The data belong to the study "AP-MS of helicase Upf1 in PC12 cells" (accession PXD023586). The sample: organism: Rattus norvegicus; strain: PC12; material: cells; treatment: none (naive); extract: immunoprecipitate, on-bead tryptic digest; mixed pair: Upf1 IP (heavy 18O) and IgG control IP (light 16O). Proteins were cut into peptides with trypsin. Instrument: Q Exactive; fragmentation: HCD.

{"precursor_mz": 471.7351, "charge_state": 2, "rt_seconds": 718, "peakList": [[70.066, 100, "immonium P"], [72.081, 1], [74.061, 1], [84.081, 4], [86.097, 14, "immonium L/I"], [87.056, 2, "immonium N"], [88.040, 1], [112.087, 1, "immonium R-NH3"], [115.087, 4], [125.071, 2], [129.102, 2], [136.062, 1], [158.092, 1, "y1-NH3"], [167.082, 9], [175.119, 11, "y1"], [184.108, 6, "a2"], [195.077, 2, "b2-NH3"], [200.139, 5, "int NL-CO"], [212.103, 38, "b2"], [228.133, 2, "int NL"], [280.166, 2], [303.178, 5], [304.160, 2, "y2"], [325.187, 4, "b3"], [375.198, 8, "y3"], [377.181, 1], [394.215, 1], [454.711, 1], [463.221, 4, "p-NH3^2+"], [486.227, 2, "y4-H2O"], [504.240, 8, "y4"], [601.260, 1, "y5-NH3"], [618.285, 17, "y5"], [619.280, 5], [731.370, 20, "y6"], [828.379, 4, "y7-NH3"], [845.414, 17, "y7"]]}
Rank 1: PNLNEAQ[Deamidated]R (confidence 95%)
Calculated mass: 941.4567 Da | Share of listed intensity explained: 87% | Bonds covered: 7 of 7 | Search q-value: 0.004 | Residues the ladder does not order: none